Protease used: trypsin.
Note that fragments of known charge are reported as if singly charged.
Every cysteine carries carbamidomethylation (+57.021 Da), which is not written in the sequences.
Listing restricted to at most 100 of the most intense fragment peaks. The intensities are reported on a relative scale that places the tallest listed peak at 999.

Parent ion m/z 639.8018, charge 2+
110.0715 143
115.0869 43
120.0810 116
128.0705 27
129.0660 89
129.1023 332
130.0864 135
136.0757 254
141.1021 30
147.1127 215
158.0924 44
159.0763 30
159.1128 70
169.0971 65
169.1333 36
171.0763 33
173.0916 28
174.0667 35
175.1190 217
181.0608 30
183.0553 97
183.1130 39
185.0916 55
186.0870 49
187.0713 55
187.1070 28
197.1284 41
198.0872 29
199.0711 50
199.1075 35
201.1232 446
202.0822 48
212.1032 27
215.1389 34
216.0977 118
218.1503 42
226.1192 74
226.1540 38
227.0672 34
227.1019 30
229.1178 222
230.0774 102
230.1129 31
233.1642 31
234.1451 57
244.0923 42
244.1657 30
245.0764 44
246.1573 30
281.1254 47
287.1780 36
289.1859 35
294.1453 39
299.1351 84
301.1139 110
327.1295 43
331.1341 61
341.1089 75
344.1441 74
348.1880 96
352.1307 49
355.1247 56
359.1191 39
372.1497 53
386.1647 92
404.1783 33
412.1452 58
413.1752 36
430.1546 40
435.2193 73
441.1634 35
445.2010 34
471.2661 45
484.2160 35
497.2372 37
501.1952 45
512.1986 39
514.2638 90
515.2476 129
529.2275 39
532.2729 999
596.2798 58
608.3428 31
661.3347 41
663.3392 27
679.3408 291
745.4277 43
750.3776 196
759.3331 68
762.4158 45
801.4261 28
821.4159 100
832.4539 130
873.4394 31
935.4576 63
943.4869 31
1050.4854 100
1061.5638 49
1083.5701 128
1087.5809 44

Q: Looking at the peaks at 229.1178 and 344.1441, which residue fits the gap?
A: Gap: 115.0263 | Match: aspartate (D) | Residue mass: 115.0269

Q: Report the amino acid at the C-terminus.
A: Lysine, written K.

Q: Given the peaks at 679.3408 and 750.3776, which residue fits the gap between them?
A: The gap is 71.0368, which matches alanine (A), residue mass 71.0371.

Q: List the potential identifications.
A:
1. VEDNAAFPSNSK | 0.99

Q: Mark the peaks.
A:
* 120.0810 = imm F
* 129.1023 = y_1-H2O
* 130.0864 = y_1-NH3
* 147.1127 = y_1
* 158.0924 = int NA-CO
* 185.0916 = int PS
* 186.0870 = int NA
* 201.1232 = a_2
* 202.0822 = int SN
* 227.0672 = int ED-H2O
* 229.1178 = b_2
* 230.0774 = int DN
* 234.1451 = y_2
* 245.0764 = int ED
* 281.1254 = int PSN-H2O
* 299.1351 = int PSN
* 301.1139 = int DNA
* 341.1089 = int EDN-H2O
* 344.1441 = b_3
* 348.1880 = y_3
* 359.1191 = int EDN
* 372.1497 = int DNAA
* 386.1647 = int PSNS
* 430.1546 = int EDNA
* 435.2193 = y_4
* 441.1634 = b_4-NH3
* 512.1986 = b_5-NH3
* 514.2638 = y_5-H2O
* 515.2476 = y_5-NH3
* 529.2275 = b_5
* 532.2729 = y_5
* 661.3347 = y_6-H2O
* 679.3408 = y_6
* 750.3776 = y_7
* 821.4159 = y_8
* 935.4576 = y_9
* 1050.4854 = y_10

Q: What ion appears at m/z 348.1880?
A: m/z: 348.1880 | Ion: y_3 | Description: the last 3 residues (NSK), charge 1+

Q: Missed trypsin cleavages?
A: Missed sites: 0.